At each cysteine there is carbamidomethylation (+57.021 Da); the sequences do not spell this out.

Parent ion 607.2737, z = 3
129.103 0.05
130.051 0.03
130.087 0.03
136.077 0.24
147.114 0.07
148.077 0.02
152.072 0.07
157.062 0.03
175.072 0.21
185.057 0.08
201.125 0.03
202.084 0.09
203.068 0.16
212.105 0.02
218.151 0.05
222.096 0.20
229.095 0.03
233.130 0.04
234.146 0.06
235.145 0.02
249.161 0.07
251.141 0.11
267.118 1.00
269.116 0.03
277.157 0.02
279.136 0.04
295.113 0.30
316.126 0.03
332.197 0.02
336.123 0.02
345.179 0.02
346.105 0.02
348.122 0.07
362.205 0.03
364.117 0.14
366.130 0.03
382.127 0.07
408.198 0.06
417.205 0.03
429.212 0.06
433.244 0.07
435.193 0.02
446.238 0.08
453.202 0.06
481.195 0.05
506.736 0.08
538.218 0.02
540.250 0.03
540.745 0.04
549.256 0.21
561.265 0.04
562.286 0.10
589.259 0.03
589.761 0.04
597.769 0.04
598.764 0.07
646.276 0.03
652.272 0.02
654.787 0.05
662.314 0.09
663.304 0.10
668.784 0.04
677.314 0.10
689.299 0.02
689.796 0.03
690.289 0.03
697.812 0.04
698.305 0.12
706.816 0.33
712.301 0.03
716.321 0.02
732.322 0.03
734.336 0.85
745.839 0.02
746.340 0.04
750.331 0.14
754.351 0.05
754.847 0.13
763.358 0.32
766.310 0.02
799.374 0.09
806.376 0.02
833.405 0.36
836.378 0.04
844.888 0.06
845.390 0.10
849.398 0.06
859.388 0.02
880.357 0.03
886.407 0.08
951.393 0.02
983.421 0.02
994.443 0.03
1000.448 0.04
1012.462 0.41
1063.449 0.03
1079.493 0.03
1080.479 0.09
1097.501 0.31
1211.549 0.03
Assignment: MYLSNNPNSHTDNNAK
How sure: high, 99%
Mods: none | Calculated mass: 1818.7955 Da | Precursor mass error: +2.1 ppm | Explained intensity: 52% | Bonds covered: 15 of 15 | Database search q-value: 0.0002 | Source protein: Transcription factor AP-2-alpha (TFAP2A, P05549) | Precursor neutral mass: 1818.799 Da
Peak labels: 129.103 y1-H2O, 130.087 y1-NH3, 136.077 imm(Y), 147.114 y1, 201.125 y2-NH3, 202.084 int SN, 212.105 int NP, 218.151 y2, 229.095 int NN, 249.161 int YL-CO, 267.118 a2, 277.157 int YL, 295.113 b2, 316.126 int SNN, 332.197 y3, 408.198 b3, 429.212 y4-NH3, 435.193 y8-NH3 2+, 446.238 y4, 540.250 y10-H2O 2+, 540.745 y10-NH3 2+, 549.256 y10 2+, 561.265 y5, 597.769 y11-NH3 2+, 652.272 int PNSHTD, 654.787 y12-NH3 2+, 662.314 y6, 663.304 y12 2+, 697.812 y13-H2O 2+, 698.305 y13-NH3 2+, 706.816 y13 2+, 754.351 y14-H2O 2+, 754.847 y14-NH3 2+, 763.358 y14 2+, 799.374 y7, 836.378 y15-NH3 2+, 844.888 y15 2+, 845.390 y15 2+ 13C, 886.407 y8, 983.421 y9-NH3, 1000.448 y9, 1079.493 y10-H2O, 1080.479 y10-NH3, 1097.501 y10, 1211.549 y11

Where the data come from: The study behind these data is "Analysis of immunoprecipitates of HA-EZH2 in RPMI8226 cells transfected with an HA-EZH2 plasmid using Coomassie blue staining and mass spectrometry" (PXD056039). Organism: Homo sapiens. Sample details: strain: RPMI8226; material: myeloma cell line immunoprecipitate; genotype: transfected with HA-EZH2 plasmid; treatment: anti-HA immunoprecipitation (bait HA-EZH2); extract: anti-HA immunoprecipitate, SDS-PAGE gel band, trypsin digest. The sample was digested using trypsin. Instrument = LTQ Orbitrap; fragmentation = HCD.